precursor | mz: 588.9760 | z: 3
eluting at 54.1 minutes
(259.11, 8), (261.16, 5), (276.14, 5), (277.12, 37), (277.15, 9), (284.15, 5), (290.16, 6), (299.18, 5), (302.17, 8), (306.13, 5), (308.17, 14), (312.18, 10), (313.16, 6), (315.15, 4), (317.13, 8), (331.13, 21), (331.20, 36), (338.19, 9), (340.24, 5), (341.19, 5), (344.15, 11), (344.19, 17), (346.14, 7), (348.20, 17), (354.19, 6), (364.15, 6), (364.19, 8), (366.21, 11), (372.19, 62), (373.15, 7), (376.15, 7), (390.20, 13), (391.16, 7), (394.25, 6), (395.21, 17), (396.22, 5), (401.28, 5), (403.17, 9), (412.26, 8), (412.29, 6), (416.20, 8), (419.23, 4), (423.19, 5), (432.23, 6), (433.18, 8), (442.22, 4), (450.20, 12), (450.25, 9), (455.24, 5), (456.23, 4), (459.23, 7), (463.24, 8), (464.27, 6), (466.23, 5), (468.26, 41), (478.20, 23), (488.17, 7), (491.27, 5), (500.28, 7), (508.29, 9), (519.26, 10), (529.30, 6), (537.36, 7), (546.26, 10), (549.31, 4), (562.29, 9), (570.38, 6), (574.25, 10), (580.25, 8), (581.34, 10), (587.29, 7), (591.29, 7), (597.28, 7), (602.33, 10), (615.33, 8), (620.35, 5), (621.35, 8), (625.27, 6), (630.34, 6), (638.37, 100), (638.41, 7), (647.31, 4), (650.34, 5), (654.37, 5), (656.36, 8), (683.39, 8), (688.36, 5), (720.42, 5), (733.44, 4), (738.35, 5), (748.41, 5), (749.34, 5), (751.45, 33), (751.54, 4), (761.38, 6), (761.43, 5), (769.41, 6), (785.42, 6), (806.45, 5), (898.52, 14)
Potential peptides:
1) EFLFSENFIGIHSPK - 99%
Modified residues: none | Theoretical neutral mass: 1763.8883 Da | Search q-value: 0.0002 | Species: Hordeum vulgare | Order not fixed by the main ion series: E1-F2, F4-N7, P14-K15
Peaks accounted for: 259.11 [b2-H2O], 277.12 [b2], 308.17 [int GIH], 331.13 [int SEN], 331.20 [y3], 346.14 [int FSE-H2O], 348.20 [int LFS], 364.15 [int FSE], 372.19 [b3-H2O], 373.15 [int ENF-H2O], 390.20 [b3], 391.16 [int ENF], 395.21 [int GIHS], 450.25 [y4-H2O], 468.26 [y4], 478.20 [int FSEN], 519.26 [b4-H2O], 562.29 [y10-H2O(2+)], 581.34 [y5], 620.35 [y6-H2O], 638.37 [y6], 688.36 [y12(2+)], 733.44 [y7-H2O], 751.45 [y7], 761.38 [b13(2+)], 898.52 [y8]

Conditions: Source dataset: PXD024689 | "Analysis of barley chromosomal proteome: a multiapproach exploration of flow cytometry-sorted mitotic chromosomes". Sample from Hordeum vulgare. Experimental condition: strain: Morex. Digestion protease: trypsin. The peptides were measured on maXis.